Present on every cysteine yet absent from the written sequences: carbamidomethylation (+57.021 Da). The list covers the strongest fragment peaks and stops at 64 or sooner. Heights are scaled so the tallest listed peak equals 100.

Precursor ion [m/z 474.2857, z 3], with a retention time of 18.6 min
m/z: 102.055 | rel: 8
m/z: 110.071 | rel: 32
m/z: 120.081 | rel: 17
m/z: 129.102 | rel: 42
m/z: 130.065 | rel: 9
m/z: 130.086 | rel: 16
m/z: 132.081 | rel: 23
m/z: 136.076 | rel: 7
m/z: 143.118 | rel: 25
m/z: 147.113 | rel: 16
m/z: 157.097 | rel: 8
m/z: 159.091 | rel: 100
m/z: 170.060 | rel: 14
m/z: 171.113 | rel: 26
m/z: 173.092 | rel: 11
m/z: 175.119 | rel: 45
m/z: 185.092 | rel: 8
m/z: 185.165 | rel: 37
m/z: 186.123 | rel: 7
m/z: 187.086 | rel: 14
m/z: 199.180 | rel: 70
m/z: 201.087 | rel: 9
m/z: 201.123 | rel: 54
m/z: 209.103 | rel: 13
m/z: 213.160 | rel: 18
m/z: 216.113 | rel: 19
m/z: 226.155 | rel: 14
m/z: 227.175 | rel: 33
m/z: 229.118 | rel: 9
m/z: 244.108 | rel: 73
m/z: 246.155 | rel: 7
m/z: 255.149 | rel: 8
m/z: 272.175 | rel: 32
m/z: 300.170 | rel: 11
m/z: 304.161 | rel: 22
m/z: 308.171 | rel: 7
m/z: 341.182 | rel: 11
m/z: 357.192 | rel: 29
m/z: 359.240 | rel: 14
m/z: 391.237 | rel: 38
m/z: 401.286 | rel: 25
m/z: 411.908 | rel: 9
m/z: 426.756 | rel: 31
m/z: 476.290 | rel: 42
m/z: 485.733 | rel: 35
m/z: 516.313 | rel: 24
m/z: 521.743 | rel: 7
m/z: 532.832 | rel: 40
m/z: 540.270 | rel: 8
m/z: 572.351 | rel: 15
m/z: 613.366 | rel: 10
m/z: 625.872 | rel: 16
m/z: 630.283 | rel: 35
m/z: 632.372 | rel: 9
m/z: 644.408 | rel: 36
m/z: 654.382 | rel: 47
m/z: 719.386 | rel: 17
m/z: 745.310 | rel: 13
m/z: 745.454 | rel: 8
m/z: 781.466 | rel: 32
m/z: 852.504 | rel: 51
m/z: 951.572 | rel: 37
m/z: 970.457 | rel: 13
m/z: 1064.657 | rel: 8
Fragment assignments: y1 +R = 175.119; y3 +II = 401.286; y4 +D = 516.313; y5 +K = 644.408; y6 +H = 781.466; y6^2+ = 391.237; y7 +A = 852.504; y7^2+ = 426.756; y8 +V = 951.572; y8^2+ = 476.290; y9 +I = 1064.657; y9^2+ = 532.832; y10^2+ +W = 625.872; y11^2+ +G = 654.382; b2 +LG = 171.113; b3 +W = 357.192; a2 = 143.118; int(IV-CO) = 185.165; int(II-CO) = 199.180; int(DI-CO) = 201.123; int(AH) = 209.103; int(IV) = 213.160; int(GW-CO) = 216.113; int(II) = 227.175; int(DI) = 229.118; int(GW) = 244.108; int(WI-CO) = 272.175; int(WI) = 300.170; int(VAH) = 308.171; immonium H = 110.071; immonium W = 159.091
Hits:
1. LGWIVAHKDIIR (high, 99%)
Calculated monoisotopic mass: 1419.8351 Da
Error: +0.2 ppm
Bonds covered: 10 of 11
Source protein: Aminotransferase, class I (COPRO5265_0556, B5Y814)
Location: 252-263
Protein's organism: Coprothermobacter proteolyticus
Precursor neutral mass: 1419.835 Da
Residues whose order the peaks leave open: none

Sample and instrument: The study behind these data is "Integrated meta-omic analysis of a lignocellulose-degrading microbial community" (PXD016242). Conditions of this sample: organism: SEM1b microbial consortium (Ruminiclostridium thermocellum, Coprothermobacter proteolyticus, Methanothermobacter thermautotrophicus and others); material: cells from culture; medium: spruce cellulose medium; time: 13 h. Digestion protease: trypsin. Setup: Q Exactive, HCD.